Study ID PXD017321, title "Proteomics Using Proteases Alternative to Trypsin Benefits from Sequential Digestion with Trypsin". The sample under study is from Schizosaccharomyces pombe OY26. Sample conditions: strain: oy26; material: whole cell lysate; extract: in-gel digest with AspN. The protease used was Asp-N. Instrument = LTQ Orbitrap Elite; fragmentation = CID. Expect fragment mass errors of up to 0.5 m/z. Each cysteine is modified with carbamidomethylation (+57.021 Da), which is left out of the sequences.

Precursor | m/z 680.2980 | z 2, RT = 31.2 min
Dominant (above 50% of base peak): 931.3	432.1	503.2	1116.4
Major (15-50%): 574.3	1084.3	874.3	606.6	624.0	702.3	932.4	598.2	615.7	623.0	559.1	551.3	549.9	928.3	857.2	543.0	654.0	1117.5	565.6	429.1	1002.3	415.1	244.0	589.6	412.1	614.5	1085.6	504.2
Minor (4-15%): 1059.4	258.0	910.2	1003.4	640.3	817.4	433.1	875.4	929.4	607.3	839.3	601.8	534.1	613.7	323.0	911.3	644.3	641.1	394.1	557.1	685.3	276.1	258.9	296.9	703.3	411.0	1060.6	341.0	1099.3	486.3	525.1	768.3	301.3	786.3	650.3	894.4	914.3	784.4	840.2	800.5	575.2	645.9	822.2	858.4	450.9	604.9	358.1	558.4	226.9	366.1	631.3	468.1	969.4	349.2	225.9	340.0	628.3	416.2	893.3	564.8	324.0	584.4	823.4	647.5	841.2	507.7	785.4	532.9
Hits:
- DQGGAGGDQAARQE, 0.99
Mods: none
Calculated monoisotopic mass: 1358.5811 Da
Error: +0.3 ppm
Explained intensity: 58%
Cleavages seen: 12 of 13
Neutral mass: 1358.581 Da
Ion assignments:
226.9 b2-NH3
244.0 b2
276.1 y2
340.0 b4-H2O
341.0 b4-NH3
358.1 b4
411.0 b5-H2O
412.1 b5-NH3
415.1 y3-NH3
416.2 y3-NH3 iso1
429.1 b5
432.1 y3
433.1 y3 iso1
468.1 b6-H2O
503.2 y4
504.2 y4 iso1
525.1 b7-H2O
574.3 y5
575.2 y5 iso1
606.6 b13(2+)
685.3 y6-NH3
702.3 y6
703.3 y6 iso1
768.3 b9-H2O
786.3 b9
817.4 y7
839.3 b10-H2O
857.2 b10
858.4 b10 iso1
874.3 y8
875.4 y8 iso1
910.2 b11-H2O
914.3 y9-NH3
928.3 b11
929.4 b11 iso1
931.3 y9
932.4 y9 iso1
1002.3 y10
1059.4 y11
1084.3 b12
1116.4 y12
1117.5 y12 iso1